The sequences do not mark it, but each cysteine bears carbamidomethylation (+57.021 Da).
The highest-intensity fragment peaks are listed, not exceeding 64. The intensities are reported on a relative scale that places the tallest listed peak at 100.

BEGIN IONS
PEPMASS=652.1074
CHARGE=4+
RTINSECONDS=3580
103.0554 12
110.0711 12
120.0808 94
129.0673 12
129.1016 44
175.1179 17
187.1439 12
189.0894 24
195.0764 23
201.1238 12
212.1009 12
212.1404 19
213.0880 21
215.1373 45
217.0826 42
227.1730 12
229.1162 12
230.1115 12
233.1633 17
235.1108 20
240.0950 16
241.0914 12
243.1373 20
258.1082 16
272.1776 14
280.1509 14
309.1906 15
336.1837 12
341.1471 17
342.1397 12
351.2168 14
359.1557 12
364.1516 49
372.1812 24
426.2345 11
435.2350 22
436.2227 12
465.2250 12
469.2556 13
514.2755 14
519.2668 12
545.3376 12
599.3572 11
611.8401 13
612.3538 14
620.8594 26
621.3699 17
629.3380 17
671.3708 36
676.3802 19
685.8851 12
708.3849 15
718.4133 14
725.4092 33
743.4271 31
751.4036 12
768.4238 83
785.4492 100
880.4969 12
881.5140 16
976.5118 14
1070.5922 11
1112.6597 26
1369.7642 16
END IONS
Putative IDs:
#1 TDFIKIEEFLEQTLIPPRYPR, secure
Mods: none; Share of listed intensity explained: 55%; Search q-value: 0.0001; Protein: Chloride intracellular channel protein (CLIC2, A0A5F9D128); Residues: 81-101; Organism: Oryctolagus cuniculus; Order not shown by the fragments: T1-D2, I4-I6, F9-L10, T13-I15, P16-R18, Y19-P20
Explained peaks: y(6) = 785.45 | F immonium = 120.08 | y(6)-NH3 = 768.42 | b(3) = 364.15 | int. TL = 215.14 | b(2) = 217.08 | y(5)-NH3 = 671.37 | y(9) = 1112.66 | y(10)++ = 620.86 | a(2) = 189.09 | y(3) = 435.24 | y(11)-H2O++ = 676.38 | y(1) = 175.12 | int. EQT-H2O = 341.15 | y(11) = 1369.76 | y(7)-NH3 = 881.51 | int. EQ = 258.11 | y(10)-NH3++ = 612.35 | b(8) = 976.51 | int. PPRY = 514.28 | int. PPR = 351.22 | b(6) = 718.41 | y(5)-NH3++ = 336.18 | int. TL-CO = 187.14 | int. EQT = 359.16

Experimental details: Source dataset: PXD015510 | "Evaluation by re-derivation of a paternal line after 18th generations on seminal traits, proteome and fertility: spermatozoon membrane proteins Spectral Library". The origin of the sample is Oryctolagus cuniculus cuniculus. Pooled sperm membrane protein extracts resolved by 1D SDS-PAGE, 5 gel slices in-gel trypsin digested; nanoLC C18 30-min gradient on TripleTOF 5600, data-dependent acquisition for SWATH spectral library. Conditions of this sample: strain: paternal line R; material: spermatozoa. Cleaved with trypsin. For these measurements the instrument was TripleTOF 5600.